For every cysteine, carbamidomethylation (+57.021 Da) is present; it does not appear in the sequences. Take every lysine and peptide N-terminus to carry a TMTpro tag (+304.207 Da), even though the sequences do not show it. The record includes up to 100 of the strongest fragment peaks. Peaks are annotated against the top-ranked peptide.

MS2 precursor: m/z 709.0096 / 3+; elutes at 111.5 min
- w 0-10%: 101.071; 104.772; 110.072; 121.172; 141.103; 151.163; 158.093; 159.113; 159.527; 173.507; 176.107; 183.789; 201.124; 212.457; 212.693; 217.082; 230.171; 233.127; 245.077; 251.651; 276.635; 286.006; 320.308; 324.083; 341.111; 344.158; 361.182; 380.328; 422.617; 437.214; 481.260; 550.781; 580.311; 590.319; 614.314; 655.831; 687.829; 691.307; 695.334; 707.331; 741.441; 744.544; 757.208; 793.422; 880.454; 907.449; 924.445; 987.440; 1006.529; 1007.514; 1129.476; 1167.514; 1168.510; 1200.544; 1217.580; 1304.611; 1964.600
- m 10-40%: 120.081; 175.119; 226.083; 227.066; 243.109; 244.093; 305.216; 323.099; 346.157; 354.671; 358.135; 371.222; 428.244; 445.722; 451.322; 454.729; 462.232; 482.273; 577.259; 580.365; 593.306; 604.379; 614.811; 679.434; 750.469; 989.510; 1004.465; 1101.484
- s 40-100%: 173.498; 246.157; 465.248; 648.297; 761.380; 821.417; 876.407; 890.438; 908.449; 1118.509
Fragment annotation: 101.071 Q immonium | 158.093 y1-NH3 | 175.119 y1 | 201.124 int(LS) | 217.082 int(DT) | 243.109 int(NQ) | 244.093 int(QD) | 246.157 y2 | 305.216 tag ion | 344.158 y3-NH3 | 358.135 int(NQD) | 361.182 y3 | 462.232 y4 | 465.248 b1 | 577.259 y5 | 593.306 b2 | 648.297 y6 | 691.307 b3-NH3 | 761.380 y7 | 793.422 a4 | 821.417 b4 | 876.407 y8 | 880.454 a5 | 890.438 b5-H2O | 908.449 b5 | 987.440 y9-NH3 | 989.510 b6-H2O | 1004.465 y9 | 1007.514 b6 | 1101.484 y10-NH3 | 1118.509 y10 | 1200.544 y11-NH3 | 1217.580 y11 | 1304.611 y12
Proposed sequence: CQDLSVNQDLADTDAR (99%)
PTMs: only the fixed ones | Molecular formula: C79[13C]7H142N24[15N]2O34S | Theoretical neutral mass: 2124.0078 Da | Cleavages seen: 14 of 15 | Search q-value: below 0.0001 | Species: Mus musculus

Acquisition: Sampled organism(s): Mus musculus. The enzyme used for digestion was trypsin. For these measurements the instrument was Orbitrap Fusion and fragmentation was done by HCD.